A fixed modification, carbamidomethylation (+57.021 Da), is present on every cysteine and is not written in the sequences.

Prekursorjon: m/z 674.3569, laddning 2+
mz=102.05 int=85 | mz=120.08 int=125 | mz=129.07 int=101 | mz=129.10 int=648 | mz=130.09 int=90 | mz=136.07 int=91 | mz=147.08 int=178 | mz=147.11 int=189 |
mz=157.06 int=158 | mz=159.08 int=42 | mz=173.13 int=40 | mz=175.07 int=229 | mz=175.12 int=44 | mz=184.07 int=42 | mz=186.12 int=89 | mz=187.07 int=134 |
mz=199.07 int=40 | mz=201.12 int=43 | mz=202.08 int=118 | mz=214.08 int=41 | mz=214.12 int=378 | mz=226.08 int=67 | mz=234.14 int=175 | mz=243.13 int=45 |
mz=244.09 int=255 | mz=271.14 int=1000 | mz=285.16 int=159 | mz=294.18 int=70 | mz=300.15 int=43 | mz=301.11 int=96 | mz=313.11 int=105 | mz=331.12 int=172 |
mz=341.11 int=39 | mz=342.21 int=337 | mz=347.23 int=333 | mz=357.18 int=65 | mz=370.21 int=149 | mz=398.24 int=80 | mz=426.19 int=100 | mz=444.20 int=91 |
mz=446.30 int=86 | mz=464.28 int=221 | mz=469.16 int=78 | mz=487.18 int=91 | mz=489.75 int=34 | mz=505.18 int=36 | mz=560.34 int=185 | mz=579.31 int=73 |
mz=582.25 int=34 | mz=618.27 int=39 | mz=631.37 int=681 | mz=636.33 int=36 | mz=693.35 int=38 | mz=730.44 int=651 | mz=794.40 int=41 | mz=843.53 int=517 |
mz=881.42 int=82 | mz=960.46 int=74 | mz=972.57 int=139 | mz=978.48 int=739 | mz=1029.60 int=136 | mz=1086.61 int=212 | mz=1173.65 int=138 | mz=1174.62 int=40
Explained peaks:
y1 +K 147.11
y2 +S 234.14
y3 +L 347.23
y4 +V 446.30
y5 +N 560.34
y6 +A 631.37
y7 +V 730.44
y8 +L 843.53
y9 +E 972.57
y10 +G 1029.60
y11 +G 1086.61
y12 +S 1173.65
b2 +SS 175.07
b6 505.18
b7 +L 618.27
y1-H2O 129.10
y1-NH3 130.09
b2-H2O 157.06
b3-H2O 244.09
b4-H2O 301.11
b6-H2O 487.18
a2 147.08
int GE-CO 159.08
int LS-CO 173.13
int SGG-H2O 184.07
int NV-CO 186.12
int GE 187.07
int LS 201.12
int SGG 202.08
int NV 214.12
int EL 243.13
int VAN 285.16
int GEL 300.15
int SGGE 331.12
int GGEL 357.18
int LVAN 398.24
imm(E) 102.05
Matches:
1. SSSGGELVANVLSK (confident, 99%)
PTMs: none | Calculated monoisotopic mass: 1346.7042 Da | Error: -3.6 ppm | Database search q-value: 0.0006 | Measured neutral mass: 1346.699 Da | Order not shown by the fragments: none

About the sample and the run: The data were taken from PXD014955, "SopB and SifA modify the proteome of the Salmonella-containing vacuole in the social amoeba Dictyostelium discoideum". Organisms in this study: Dictyostelium discoideum and Salmonella enterica subsp. enterica serovar Typhimurium str. 14028S. Vacuole-enriched fractions run on NuPAGE 4-12% gel, each lane cut into 10 slices, reduced, alkylated, in-gel trypsin digestion, C18 desalting; nano-LC (EASY-nLC 1000, 15 cm C18, 30 min gradient) on Q Exactive Plus, DDA top-10 HCD. Sample conditions: fraction: gel slice 4. Cleavage enzyme: trypsin. The data were collected using HCD fragmentation.